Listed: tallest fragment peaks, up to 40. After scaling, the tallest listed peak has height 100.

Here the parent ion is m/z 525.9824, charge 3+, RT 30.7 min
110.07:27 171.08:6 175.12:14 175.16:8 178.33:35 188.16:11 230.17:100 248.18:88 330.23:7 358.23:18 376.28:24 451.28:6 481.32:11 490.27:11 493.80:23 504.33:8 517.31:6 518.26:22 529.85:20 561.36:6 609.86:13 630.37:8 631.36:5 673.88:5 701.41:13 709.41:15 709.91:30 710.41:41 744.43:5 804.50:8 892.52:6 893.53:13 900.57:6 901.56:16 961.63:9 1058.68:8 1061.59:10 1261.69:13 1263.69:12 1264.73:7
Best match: [TMT6plex]-QC[Carbamidomethyl]PPMK[TMT6plex]K[TMT6plex] [0.98]
PTMs: a TMT 6/10/11-plex tag on the N-terminus, carbamidomethylation on C2, a TMT 6/10/11-plex tag on K6 and a TMT 6/10/11-plex tag on K7 | Formula: C61[13C]12H125N14[15N]3O16S2 | Theoretical neutral mass: 1574.9245 Da | From protein: Procollagen C-endopeptidase enhancer 1 (PCOLCE, Q15113) | Residues: 388-394 | Organism: Homo sapiens | Measured neutral mass: 1574.925 Da
Labelled peaks: 230.17 cleaved tag | 330.23 a1 | 358.23 b1 | 376.28 y1 | 481.32 y4²⁺ | 490.27 a2 | 518.26 b2 | 529.85 y5²⁺ | 609.86 y6²⁺ | 961.63 y4 | 1058.68 y5

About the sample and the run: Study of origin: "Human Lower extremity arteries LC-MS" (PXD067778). Sample species: Homo sapiens. The sample: material: lower extremity artery. Peptides were produced with trypsin as the protease. The spectra come from TripleTOF 5600, and fragmentation was by HCD.